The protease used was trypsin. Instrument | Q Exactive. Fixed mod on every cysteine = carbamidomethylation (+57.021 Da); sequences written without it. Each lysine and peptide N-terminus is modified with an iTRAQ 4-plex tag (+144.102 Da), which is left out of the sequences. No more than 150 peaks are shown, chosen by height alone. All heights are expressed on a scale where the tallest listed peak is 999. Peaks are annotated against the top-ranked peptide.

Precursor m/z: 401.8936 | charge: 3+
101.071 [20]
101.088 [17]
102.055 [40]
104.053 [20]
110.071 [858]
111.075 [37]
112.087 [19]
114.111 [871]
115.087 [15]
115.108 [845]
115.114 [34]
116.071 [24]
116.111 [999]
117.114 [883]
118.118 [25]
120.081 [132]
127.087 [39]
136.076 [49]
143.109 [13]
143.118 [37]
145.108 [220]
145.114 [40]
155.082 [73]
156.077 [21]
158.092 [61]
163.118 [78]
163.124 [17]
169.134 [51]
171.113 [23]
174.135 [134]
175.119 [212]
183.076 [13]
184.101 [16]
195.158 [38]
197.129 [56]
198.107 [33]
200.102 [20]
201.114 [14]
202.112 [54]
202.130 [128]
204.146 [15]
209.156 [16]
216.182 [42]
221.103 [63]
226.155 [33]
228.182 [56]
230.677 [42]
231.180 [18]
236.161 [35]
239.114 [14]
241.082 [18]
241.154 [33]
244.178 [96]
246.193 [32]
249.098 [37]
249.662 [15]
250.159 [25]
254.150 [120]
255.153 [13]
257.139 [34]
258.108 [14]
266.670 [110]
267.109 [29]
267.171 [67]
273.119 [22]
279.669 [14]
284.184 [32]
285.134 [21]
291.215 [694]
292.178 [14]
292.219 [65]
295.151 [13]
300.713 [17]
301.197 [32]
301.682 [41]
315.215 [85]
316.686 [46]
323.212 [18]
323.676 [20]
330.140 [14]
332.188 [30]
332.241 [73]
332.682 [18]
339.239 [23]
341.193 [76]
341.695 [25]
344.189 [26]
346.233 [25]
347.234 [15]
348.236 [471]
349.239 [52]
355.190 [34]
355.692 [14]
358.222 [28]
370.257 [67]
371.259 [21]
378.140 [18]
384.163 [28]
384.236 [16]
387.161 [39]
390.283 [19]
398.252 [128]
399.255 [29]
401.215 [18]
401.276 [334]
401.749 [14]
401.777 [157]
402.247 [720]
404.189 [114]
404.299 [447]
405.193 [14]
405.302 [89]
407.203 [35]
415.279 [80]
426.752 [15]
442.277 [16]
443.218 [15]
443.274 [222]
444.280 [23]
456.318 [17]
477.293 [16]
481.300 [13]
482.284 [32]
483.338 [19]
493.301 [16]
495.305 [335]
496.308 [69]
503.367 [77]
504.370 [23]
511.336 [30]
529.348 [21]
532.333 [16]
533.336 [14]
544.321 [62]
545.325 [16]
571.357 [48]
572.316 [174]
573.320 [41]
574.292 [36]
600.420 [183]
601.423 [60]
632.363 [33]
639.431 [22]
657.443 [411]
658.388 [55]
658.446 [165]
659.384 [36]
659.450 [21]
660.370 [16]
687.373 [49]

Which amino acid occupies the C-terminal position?
Lysine, i.e. K.

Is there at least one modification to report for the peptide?
Nope.

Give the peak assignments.
101.071 (imm Q); 102.055 (imm E); 110.071 (imm H); 111.075 (imm H iso1); 114.111 (reporter ion); 115.108 (reporter ion); 115.114 (reporter ion); 116.111 (reporter ion); 117.114 (reporter ion); 118.118 (reporter ion iso1); 120.081 (imm F); 145.108 (intact tag); 200.102 (AQ internal); 216.182 (a(1)); 239.114 (EH-CO internal); 244.178 (b(1)); 249.098 (EH-H2O internal); 257.139 (HF-CO internal); 258.108 (QE internal); 267.109 (EH internal); 285.134 (HF internal); 291.215 (y(1)); 292.219 (y(1) iso1); 315.215 (b(2)); 316.686 (y(4)++); 348.236 (y(2)); 349.239 (y(2) iso1); 355.190 (b(5)++); 355.692 (b(5)++ iso1); 415.279 (a(3)); 443.274 (b(3)); 444.280 (b(3) iso1); 477.293 (y(3)-H2O); 495.305 (y(3)); 496.308 (y(3) iso1); 544.321 (a(4)); 545.325 (a(4) iso1); 572.316 (b(4)); 573.320 (b(4) iso1); 632.363 (y(4))

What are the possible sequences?
1. VAQEHFGK	99%

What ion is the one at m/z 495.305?
m/z 495.305, ion y(3), the last 3 residues (FGK), charge 1+.

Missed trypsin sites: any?
Count: 0.